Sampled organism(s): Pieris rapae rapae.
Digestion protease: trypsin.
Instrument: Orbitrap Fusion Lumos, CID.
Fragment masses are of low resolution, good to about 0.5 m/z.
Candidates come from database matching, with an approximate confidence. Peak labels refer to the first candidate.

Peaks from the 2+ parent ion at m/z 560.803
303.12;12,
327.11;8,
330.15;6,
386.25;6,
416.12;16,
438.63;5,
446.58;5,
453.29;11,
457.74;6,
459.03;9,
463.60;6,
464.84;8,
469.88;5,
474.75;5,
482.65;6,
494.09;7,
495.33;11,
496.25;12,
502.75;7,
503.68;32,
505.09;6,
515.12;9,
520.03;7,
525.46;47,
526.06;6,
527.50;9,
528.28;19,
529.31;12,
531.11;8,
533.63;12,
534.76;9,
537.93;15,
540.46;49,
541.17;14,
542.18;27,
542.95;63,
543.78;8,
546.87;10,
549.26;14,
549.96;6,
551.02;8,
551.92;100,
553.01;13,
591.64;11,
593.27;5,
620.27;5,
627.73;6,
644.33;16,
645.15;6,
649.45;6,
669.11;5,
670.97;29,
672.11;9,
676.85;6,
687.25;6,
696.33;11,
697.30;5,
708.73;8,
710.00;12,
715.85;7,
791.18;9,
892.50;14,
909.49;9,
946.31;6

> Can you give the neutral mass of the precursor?
With 1.00728 as the proton mass, (m/z − 1.00728) × 2 = 1119.591 Da.

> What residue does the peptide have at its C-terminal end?
Residue: arginine (R).

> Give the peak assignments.
303.12 -> y2 +QR, 416.12 -> y3 +I, 529.31 -> y4 +I, 644.33 -> y5 +D, 892.50 -> y7 +TF, 330.15 -> b3 +LDT, 946.31 -> b8, 687.25 -> b6-18, 551.92 -> p-18^2, 645.15 -> y5 M+1

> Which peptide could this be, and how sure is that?
#1 LDTFDIIQR (confidence 99%)

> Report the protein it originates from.
MICOS complex subunit MIC60 (PIBRA_LOCUS12772, A0A9P0TT87, Pieris brassicae), residues 638 to 646; it is shared, with other genes numbering 1.

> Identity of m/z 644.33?
The ion y5 accounts for m/z 644.33: the last 5 residues (DIIQR), charge 1+.

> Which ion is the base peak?
Ion: p-18^2. m/z: 551.92. Corresponds to the whole peptide after loss of water.